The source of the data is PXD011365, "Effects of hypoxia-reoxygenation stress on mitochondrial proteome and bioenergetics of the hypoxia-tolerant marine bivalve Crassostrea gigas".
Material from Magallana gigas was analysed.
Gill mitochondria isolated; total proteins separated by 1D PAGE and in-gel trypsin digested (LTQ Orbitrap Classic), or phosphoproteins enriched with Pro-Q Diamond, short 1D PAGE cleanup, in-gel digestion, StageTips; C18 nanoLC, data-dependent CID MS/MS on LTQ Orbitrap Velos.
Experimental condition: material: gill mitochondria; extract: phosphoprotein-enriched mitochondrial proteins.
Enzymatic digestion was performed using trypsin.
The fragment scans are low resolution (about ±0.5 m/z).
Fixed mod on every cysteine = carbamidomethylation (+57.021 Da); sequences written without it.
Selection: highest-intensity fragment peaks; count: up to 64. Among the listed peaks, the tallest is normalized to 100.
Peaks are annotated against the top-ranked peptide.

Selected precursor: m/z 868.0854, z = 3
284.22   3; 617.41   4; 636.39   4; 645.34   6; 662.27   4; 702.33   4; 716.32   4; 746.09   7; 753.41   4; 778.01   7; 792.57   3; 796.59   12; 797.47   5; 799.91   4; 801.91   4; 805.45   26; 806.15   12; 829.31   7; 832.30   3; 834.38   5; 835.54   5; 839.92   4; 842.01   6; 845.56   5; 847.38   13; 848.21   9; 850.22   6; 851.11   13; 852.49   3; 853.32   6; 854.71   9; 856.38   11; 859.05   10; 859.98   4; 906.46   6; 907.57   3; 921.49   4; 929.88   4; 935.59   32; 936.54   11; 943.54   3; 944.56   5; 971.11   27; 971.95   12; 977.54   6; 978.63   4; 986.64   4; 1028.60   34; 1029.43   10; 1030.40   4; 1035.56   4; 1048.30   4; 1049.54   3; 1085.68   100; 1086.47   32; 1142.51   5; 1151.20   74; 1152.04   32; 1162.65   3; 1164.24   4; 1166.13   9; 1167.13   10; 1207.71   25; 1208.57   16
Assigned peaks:
702.33	y13++
746.09	y14++ +S
796.59	y15++ +T
935.59	y17++ +FM
971.11	y18++ +A
1028.60	y19++ +D
1085.68	y20++ +N
1151.20	y21++ +M
1207.71	y22++ +L
805.45	y22+++
662.27	b6+
284.22	b3-H2O+
645.34	b6-NH3+
716.32	b7-NH3+
Proposed peptides:
#1 TSLMNDAFMTSGISEQSILGEKDK: good
PTMs: none; Formula: C109H180N28O41S2; Calculated mass: 2601.2302 Da; Precursor mass error: +1.6 ppm; Share of listed intensity explained: 50%; Cleavages seen: 9 of 23; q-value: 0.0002; Measured neutral mass: 2601.234 Da; Order not fixed by the main ion series: T1-S2, F8-M9, G12-K24